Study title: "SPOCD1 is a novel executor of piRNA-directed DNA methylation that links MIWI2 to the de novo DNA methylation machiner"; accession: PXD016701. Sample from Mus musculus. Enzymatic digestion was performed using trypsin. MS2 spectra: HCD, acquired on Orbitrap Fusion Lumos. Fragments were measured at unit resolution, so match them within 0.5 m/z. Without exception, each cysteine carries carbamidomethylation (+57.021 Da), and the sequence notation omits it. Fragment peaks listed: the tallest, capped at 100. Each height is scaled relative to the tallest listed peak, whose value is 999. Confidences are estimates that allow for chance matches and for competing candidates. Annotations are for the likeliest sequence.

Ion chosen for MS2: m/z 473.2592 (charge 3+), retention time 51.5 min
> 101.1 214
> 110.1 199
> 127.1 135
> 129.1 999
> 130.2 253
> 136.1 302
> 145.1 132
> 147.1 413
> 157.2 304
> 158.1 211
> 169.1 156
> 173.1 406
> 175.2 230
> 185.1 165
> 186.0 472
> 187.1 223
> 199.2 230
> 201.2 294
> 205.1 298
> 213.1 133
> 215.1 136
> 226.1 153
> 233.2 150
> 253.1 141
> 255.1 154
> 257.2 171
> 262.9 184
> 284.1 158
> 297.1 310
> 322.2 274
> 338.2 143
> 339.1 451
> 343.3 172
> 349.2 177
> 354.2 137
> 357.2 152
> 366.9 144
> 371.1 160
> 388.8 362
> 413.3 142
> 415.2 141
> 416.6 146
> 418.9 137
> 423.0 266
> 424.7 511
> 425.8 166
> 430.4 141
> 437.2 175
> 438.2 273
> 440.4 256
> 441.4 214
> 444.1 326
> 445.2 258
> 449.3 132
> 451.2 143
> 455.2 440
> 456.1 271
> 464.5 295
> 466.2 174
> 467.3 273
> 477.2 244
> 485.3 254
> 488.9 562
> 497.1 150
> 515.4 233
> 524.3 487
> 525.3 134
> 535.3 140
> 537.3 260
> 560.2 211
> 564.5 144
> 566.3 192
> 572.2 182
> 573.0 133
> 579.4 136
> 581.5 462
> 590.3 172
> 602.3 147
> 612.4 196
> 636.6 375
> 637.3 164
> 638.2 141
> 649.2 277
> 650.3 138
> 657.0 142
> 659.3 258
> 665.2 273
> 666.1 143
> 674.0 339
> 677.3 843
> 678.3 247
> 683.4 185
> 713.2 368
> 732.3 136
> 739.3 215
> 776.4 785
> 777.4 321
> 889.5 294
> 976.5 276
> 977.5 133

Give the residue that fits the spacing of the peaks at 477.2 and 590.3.
Gap 113.1: leucine or isoleucine (L/I), residue mass 113.1.

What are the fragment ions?
147.1,y1 +K
349.2,y3 +SD
477.2,y4 +K
590.3,y5 +L
677.3,y6 +S
339.1,y6^2
776.4,y7 +V
388.8,y7^2
889.5,y8 +I
976.5,y9 +S
488.9,y9^2
524.3,y10^2 +A
581.5,y11^2 +N
674.0,y13^2 +GQ
257.2,b3 +AGQ
535.3,b11^2
636.6,b13^2 +SD
659.3,y6-H2O
101.1,a2
371.1,b4 or b8^2
678.3,y6 iso1
777.4,y7 iso1
977.5,y9 iso1

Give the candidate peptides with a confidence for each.
AGQNASIVSLKSDK
P(correct): 99%
Close rivals: none close

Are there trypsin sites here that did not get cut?
The missed-cleavage count is 1, with no cut after K11.

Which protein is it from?
RNA cytidine acetyltransferase (Nat10, Q8K224), residues 979 to 992.

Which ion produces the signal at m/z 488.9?
At m/z 488.9 the ion is y9^2, which denotes the last 9 residues (SIVSLKSDK), charge 2+.